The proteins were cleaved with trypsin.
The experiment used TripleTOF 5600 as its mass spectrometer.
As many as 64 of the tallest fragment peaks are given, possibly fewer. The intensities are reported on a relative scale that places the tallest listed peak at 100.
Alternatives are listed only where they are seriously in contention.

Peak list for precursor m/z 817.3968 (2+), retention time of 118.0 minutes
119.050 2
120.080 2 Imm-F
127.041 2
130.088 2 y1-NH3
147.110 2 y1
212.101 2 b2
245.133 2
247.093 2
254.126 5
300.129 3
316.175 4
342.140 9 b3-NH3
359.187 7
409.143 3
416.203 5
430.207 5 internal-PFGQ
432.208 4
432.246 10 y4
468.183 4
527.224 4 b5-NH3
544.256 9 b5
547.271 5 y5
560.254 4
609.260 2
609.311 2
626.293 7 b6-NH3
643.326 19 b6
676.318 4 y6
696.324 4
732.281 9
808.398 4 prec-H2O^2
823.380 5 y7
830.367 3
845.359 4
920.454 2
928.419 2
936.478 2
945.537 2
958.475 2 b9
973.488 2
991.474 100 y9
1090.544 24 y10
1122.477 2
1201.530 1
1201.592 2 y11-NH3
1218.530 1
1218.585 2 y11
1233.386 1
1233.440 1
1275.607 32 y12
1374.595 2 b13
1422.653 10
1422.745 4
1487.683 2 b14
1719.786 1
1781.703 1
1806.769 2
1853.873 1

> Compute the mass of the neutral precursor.
(m/z − 1.00728) × 2 = 1632.779 Da.

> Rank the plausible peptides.
NPFGQVPAFEDGDLK 99%

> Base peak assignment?
m/z 991.474 is due to y9, that is, the last 9 residues (PAFEDGDLK), charge 1+.